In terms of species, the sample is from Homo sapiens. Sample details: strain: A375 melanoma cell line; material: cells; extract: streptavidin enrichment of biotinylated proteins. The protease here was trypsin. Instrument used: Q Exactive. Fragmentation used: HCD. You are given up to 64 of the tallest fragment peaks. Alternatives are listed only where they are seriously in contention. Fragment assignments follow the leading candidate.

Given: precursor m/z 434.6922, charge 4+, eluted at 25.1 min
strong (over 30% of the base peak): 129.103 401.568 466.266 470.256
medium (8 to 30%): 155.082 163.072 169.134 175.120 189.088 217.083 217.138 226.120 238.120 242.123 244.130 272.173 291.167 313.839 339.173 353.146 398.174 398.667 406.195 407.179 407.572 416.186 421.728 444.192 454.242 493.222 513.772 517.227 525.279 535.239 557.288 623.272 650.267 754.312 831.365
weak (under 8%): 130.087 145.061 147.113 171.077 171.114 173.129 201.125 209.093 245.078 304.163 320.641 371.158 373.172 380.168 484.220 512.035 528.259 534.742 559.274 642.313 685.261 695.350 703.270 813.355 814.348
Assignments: 163.072 (y2), 291.167 (y3), 406.195 (y4), 535.239 (y5), 650.267 (y6), 528.259 (b4), 831.365 (b7), 416.186 (b7 2+), 493.222 (b9 2+), 444.192 (b12 3+), 145.061 (y2-H2O), 517.227 (y5-H2O), 320.641 (b5-NH3 2+), 813.355 (b7-H2O), 407.179 (b7-H2O 2+), 484.220 (b9-H2O 2+), 534.742 (b10-H2O 2+), 371.158 (internal PGTD), 373.172 (internal EDK)
Best match: KFDHESSPGTDEDKSG [almost certain]
Molecular formula: C71H106N20O31
Share of listed intensity explained: 26%
Cleavages seen: 8 of 15
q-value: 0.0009
Taxon: Homo sapiens
Measured neutral mass: 1734.740 Da